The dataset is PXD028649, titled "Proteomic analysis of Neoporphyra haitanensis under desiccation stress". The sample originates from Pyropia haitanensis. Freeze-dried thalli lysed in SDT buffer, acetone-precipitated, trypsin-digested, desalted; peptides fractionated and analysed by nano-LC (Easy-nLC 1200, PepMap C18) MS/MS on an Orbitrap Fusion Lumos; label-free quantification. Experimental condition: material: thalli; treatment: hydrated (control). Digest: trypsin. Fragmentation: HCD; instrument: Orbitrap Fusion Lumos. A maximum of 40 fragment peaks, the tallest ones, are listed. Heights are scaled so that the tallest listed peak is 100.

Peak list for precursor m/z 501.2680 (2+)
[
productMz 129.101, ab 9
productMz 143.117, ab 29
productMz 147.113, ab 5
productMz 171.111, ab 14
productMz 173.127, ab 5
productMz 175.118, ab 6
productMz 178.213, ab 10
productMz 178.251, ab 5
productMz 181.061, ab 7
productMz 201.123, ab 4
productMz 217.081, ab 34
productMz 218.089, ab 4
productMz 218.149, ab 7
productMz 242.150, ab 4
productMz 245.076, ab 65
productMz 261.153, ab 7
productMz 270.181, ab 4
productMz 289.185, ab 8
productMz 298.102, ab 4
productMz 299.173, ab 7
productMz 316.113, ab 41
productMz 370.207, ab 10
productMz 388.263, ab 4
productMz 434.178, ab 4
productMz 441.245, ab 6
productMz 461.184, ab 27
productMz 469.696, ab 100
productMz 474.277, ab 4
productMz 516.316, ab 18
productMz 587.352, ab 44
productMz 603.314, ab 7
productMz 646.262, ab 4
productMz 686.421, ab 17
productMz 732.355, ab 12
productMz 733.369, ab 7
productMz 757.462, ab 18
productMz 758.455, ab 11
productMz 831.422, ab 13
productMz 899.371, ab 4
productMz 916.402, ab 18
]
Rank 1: DEAVAGAVAAK
Confidence: very strong
PTMs: none | Elemental formula: C42H72N12O16 | Mass error: +2.5 ppm | Bond coverage: 8 of 10 | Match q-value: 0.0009
Labelled peaks:
[
productMz 129.101, ab 9, id y1-H2O+
productMz 143.117, ab 29, id internal-AV-CO
productMz 147.113, ab 5, id y1+
productMz 171.111, ab 14, id internal-AV
productMz 173.127, ab 5, id n/a
productMz 175.118, ab 6, id n/a
productMz 178.213, ab 10, id n/a
productMz 178.251, ab 5, id n/a
productMz 181.061, ab 7, id n/a
productMz 201.123, ab 4, id y2-NH3+
productMz 217.081, ab 34, id a2+
productMz 218.089, ab 4, id n/a
productMz 218.149, ab 7, id y2+
productMz 242.150, ab 4, id internal-AVA
productMz 245.076, ab 65, id b2+
productMz 261.153, ab 7, id n/a
productMz 270.181, ab 4, id n/a
productMz 289.185, ab 8, id y3+
productMz 298.102, ab 4, id b3-H2O+
productMz 299.173, ab 7, id internal-AVAG
productMz 316.113, ab 41, id b3+
productMz 370.207, ab 10, id n/a
productMz 388.263, ab 4, id y4+
productMz 434.178, ab 4, id n/a
productMz 441.245, ab 6, id n/a
productMz 461.184, ab 27, id n/a
productMz 469.696, ab 100, id n/a
productMz 474.277, ab 4, id n/a
productMz 516.316, ab 18, id y6+
productMz 587.352, ab 44, id y7+
productMz 603.314, ab 7, id n/a
productMz 646.262, ab 4, id n/a
productMz 686.421, ab 17, id y8+
productMz 732.355, ab 12, id n/a
productMz 733.369, ab 7, id n/a
productMz 757.462, ab 18, id y9+
productMz 758.455, ab 11, id n/a
productMz 831.422, ab 13, id n/a
productMz 899.371, ab 4, id n/a
productMz 916.402, ab 18, id n/a
]